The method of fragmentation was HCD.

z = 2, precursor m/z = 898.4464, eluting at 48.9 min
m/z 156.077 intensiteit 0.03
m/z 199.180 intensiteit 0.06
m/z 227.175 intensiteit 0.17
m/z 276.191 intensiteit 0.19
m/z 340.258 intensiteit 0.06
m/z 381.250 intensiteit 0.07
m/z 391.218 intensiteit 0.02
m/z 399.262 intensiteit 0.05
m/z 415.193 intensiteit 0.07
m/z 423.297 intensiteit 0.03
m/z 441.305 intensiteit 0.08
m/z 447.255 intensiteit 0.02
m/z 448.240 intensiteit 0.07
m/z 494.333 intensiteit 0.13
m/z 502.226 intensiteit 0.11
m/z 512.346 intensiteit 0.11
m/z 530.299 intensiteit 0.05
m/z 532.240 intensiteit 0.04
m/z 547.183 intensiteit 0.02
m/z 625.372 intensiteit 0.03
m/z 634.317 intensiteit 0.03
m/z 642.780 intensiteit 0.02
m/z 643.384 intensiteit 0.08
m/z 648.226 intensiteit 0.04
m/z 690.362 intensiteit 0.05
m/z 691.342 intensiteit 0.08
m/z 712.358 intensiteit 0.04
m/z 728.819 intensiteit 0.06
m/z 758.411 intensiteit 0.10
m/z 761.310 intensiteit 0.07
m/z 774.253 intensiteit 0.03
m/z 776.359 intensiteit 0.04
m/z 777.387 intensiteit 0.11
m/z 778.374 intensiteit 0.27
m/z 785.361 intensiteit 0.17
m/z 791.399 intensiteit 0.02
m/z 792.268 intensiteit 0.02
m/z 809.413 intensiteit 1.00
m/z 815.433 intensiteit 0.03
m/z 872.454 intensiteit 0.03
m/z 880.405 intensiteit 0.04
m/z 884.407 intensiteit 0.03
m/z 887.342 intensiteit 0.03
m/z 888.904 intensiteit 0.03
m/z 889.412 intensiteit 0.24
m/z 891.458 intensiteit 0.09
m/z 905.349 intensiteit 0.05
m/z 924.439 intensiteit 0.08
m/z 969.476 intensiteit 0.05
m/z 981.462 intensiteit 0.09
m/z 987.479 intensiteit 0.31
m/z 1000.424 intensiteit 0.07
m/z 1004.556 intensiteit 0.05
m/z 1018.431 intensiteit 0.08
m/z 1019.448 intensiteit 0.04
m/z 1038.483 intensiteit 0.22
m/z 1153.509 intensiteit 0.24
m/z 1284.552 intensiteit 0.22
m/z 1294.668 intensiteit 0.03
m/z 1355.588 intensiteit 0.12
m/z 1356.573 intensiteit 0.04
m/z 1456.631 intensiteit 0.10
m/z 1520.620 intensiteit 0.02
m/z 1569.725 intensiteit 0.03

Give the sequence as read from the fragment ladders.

The 2+ precursor ion, m/z 898.4464, has neutral mass 1794.878 Da.

y series, C-terminal residue first, counted from water plus a proton (19.018):
y1 156.077: +137.059 = H
y? 415.193: +259.116 = possibly C(+57.02) + V, or K + M, or M + Q
y? 502.226: +87.033 = S
y? 712.358: +210.132 = possibly L/I + P
y? 809.413: +97.055 = P
y? 924.439: +115.026 = D
y? 981.462: +57.023 = G
y? 1038.483: +57.021 = G
y? 1153.509: +115.026 = D
y? 1284.552: +131.043 = M
y? 1355.588: +71.036 = A
y? 1456.631: +101.043 = T
y? 1569.725: +113.094 = L/I
Remaining mass between the last y ion and MH+: 226.16 = possibly L/I + L/I

In the b series, reading runs from the N-terminus and begins at a proton (1.007):
b2 227.175: +226.168 = possibly L/I + L/I
b3 340.258: +113.083 = L/I
b4 441.305: +101.047 = T
b5 512.346: +71.041 = A
b6 643.384: +131.038 = M
b7 758.411: +115.027 = D
b8 815.433: +57.022 = G
b9 872.454: +57.021 = G
b10 987.479: +115.025 = D
b? 1294.668: +307.189 = a gap of unknown composition

These steps get as far as [gap 226.168]LTAMDGGDP[gap 210.132]S[gap 259.116]H, leaving the gaps open. Each L may be isoleucine.

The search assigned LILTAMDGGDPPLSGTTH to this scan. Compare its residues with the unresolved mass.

Gap 226.168 -> LI (226.168)
Gap 210.132 -> PL (210.137)
Gap 259.116 -> GTT (259.117)
Total: 1794.882 Da calculated, 1794.878 Da from the precursor.

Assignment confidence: 99%
Peak assignments:
ion	m/z
y1 +H	156.077
y4 +GTT	415.193
y5 +S	502.226
y7 +PL	712.358
y8 +P	809.413
y9 +D	924.439
y10 +G	981.462
y11 +G	1038.483
y12 +D	1153.509
y13 +M	1284.552
y13 2+	642.780
y14 +A	1355.588
y15 +T	1456.631
y15 2+	728.819
y16 +L	1569.725
y16 2+	785.361
b2 +LI	227.175
b3 +L	340.258
b4 +T	441.305
b5 +A	512.346
b6 +M	643.384
b7 +D	758.411
b8 +G	815.433
b9 +G	872.454
b10 +D	987.479
b13 +PPL	1294.668
y8-H2O	791.399
y16-H2O 2+	776.359
b4-H2O	423.297
b5-H2O	494.333
b6-H2O	625.372
b10-H2O	969.476
a2	199.180
ILTA internal	399.262